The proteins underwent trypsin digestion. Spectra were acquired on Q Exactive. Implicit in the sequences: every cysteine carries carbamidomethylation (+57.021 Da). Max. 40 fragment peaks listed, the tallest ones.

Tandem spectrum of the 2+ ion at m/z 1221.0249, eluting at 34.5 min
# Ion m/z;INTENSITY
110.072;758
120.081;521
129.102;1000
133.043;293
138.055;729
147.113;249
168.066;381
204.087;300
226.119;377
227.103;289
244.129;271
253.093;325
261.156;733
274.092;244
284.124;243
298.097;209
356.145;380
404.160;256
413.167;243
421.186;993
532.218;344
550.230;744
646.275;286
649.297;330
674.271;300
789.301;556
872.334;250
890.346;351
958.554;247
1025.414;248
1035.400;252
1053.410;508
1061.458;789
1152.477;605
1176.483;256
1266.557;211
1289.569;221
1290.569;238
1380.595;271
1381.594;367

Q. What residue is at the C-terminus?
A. Lysine (K)

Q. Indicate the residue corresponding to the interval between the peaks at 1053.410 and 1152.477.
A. Difference 99.067, in line with valine (V) (residue mass 99.068).

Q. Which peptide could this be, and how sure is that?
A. ATFGCHDTYVLDGPEEVECNK (confident, 99%)

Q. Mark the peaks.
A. 110.072 = immonium H | 120.081 = immonium F | 129.102 = y1-H2O | 133.043 = immonium C(cam) | 147.113 = y1 | 227.103 = int(PE) | 244.129 = y2-NH3 | 253.093 = int(HD) | 261.156 = y2 | 284.124 = int(GPE) | 298.097 = int(CH) | 356.145 = int(PEE) | 404.160 = y3-NH3 | 413.167 = int(GPEE) | 421.186 = y3 | 532.218 = y4-H2O | 550.230 = y4 | 646.275 = a6 | 649.297 = y5 | 674.271 = b6 | 789.301 = b7 | 872.334 = b8-H2O | 890.346 = b8 | 1025.414 = a9 | 1035.400 = b9-H2O | 1053.410 = b9 | 1061.458 = y9 | 1152.477 = b10 | 1176.483 = y10 | 1289.569 = y11 | 1290.569 = y11 isotope | 1380.595 = b12 | 1381.594 = b12 isotope

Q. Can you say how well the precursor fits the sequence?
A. Referenced to the computed m/z of 1221.0228, the error is +1.7 ppm.

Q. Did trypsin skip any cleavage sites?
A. None.